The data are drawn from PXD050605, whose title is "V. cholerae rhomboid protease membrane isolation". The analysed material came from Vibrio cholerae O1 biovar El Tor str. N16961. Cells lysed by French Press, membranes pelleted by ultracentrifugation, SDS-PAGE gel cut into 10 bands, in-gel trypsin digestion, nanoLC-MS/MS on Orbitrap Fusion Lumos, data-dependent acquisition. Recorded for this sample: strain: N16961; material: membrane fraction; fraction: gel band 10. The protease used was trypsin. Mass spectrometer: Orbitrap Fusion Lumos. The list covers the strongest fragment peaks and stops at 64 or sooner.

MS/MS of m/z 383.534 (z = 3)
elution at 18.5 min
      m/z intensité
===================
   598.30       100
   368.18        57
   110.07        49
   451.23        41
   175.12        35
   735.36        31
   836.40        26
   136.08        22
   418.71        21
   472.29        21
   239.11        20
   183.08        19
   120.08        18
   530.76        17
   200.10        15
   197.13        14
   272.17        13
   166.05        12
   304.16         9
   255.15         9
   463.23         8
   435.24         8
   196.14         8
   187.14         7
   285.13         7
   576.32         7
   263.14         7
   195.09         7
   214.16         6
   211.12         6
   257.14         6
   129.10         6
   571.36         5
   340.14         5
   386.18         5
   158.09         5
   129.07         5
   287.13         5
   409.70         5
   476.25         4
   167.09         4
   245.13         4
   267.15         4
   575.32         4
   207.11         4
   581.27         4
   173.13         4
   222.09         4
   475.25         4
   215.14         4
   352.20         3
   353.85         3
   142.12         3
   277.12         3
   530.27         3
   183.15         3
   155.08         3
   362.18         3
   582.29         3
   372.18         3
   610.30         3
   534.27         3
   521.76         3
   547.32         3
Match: AQITHFFER - 99%
Modifications: none | Calculated monoisotopic mass: 1147.5774 Da | Backbone bonds with an ion: 7 of 8 | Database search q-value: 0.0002 | Organism: Vibrio cholerae | Precursor neutral mass: 1147.580 Da | Stretches of unproven order: A1-Q2
Labelled peaks: immonium H at 110.07; immonium F at 120.08; y_1-NH3 at 158.09; y_1 at 175.12; b_2-NH3 at 183.08; IT-CO internal at 187.14; IT-H2O internal at 197.13; b_2 at 200.10; TH-CO internal at 211.12; IT internal at 215.14; TH internal at 239.11; HF-CO internal at 257.14; b_5-H2O^2+ at 267.15; FE internal at 277.12; HF internal at 285.13; y_2-NH3 at 287.13; y_2 at 304.16; ITH internal at 352.20; y_5^2+ at 368.18; THF internal at 386.18; y_6-H2O^2+ at 409.70; y_6^2+ at 418.71; y_3 at 451.23; y_7^2+ at 475.25; y_8-H2O^2+ at 530.27; y_8-NH3^2+ at 530.76; b_5-NH3 at 534.27; y_4-NH3 at 581.27; y_4 at 598.30; y_5 at 735.36; y_6 at 836.40
Looks chimeric with: KFEAVVSIPR/3 at m/z 382.56, with y_2 at 272.17; y_4 at 472.29; b_4 at 476.25; y_5 at 571.36; b_5 at 575.32